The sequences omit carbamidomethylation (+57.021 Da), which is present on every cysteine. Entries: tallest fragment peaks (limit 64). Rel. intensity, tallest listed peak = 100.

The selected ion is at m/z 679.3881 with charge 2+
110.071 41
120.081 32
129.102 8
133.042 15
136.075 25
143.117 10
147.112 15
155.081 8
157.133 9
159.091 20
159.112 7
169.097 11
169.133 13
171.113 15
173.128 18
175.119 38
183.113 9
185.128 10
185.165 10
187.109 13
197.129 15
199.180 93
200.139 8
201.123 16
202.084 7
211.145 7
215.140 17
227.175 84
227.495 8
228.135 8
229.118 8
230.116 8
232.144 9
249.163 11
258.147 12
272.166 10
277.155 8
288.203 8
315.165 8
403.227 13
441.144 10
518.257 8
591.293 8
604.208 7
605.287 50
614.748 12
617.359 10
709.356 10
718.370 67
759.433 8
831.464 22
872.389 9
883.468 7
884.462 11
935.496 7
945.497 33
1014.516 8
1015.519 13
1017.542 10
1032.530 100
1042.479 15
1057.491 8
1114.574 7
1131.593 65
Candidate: LLVSNLISDVER
Reliability: 99%
Modifications: none
Molecular formula: C59H104N16O20
Theoretical neutral mass: 1356.7613 Da
Mass error: +0.3 ppm
Cleavages seen: 9 of 11
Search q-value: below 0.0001
Precursor neutral mass: 1356.762 Da
Peak labels:
175.119 → y1
403.227 → y3
518.257 → y4
605.287 → y5
718.370 → y6
831.464 → y7
945.497 → y8
1032.530 → y9
1131.593 → y10
227.175 → b2
1014.516 → y9-H2O
1114.574 → y10-NH3
199.180 → a2
159.112 → internal-VS-CO
169.097 → internal-VS-H2O
173.128 → internal-IS-CO
183.113 → internal-IS-H2O
187.109 → internal-VS
200.139 → internal-NL-CO
201.123 → internal-IS
228.135 → internal-NL
229.118 → internal-VE
315.165 → internal-SNL

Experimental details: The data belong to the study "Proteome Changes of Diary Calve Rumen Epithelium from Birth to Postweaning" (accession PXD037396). Organism(s): Bos taurus. Experimental condition: strain: Holstein; material: rumen epithelium. Enzymatic digestion was performed using trypsin. Fragmentation was carried out by HCD, with Q Exactive HF as the instrument.